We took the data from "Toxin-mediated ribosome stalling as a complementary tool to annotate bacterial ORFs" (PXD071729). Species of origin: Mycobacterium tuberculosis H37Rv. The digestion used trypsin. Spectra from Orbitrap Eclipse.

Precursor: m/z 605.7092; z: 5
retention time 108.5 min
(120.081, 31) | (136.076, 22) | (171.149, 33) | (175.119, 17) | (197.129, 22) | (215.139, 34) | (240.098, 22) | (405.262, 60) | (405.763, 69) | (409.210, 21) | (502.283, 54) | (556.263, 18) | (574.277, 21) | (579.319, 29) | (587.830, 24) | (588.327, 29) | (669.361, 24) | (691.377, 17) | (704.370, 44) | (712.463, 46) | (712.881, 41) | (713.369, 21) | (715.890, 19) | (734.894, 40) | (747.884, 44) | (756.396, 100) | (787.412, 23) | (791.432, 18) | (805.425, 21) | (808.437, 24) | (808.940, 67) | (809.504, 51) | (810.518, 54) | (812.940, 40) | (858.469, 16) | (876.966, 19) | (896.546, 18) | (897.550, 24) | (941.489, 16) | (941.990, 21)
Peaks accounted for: immonium Y = 136.076; y1 = 175.119; a2 = 215.139; y8^2+ = 502.283; b5-H2O = 556.263; b5 = 574.277; y9-NH3^2+ = 579.319; y9^2+ = 587.830; y9^2+ M+1 = 588.327; y10^2+ = 669.361; y11-NH3^2+ = 704.370; y11^2+ = 712.881; y12-NH3^2+ = 747.884; y12^2+ = 756.396; y13^2+ = 812.940; y14^2+ = 876.966; y15^2+ = 941.489; y15^2+ M+1 = 941.990
Leading candidate: ELTTEIDNNIEQISSYK[Carbamyl]SEITELRR 40%; or another sequence or form 60%